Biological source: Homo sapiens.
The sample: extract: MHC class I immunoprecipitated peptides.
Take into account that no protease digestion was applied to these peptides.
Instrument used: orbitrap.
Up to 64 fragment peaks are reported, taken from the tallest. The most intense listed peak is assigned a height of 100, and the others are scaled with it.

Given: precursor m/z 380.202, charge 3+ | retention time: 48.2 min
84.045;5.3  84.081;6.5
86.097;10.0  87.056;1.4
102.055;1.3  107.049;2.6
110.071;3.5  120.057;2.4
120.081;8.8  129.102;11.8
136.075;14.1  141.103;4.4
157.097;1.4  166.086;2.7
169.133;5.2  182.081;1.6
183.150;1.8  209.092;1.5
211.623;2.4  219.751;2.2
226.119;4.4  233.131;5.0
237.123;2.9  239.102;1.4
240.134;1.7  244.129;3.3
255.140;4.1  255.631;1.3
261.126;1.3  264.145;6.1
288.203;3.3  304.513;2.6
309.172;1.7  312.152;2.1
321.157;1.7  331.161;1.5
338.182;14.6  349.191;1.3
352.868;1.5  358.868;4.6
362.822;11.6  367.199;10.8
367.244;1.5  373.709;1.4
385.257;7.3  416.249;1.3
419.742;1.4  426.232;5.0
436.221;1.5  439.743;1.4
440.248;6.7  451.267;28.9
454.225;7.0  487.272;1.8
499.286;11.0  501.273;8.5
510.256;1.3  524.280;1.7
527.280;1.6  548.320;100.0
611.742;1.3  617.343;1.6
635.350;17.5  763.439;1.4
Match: M[+15.9949]LDKSPIRY [99%]
PTMs: oxidation on M1 | Calculated monoisotopic mass: 1137.5852 Da | Intensity explained: 59% | Protein match: Acylamino-acid-releasing enzyme (APEH, P13798) | Protein's organism: Homo sapiens | Observed mass: 1137.584 Da
Peaks accounted for:
Imm-K-NH3	84.081
Imm-L/I	86.097
Imm-Y	136.075
y1	182.081
a2	233.131
int. DK	244.129
b2	261.126
y5-H2O++	309.172
b3-CH4SO	312.152
y2-NH3	321.157
int. DKS	331.161
y2	338.182
parent-CH4SO+++	358.868
int. PIR	367.244
y6-NH3++	373.709
y7++	439.743
b4-CH4SO	440.248
y3	451.267
y8-H2O++	487.272
b5-CH4SO	527.280
y4	548.320
y5-H2O	617.343
y5	635.350
y6	763.439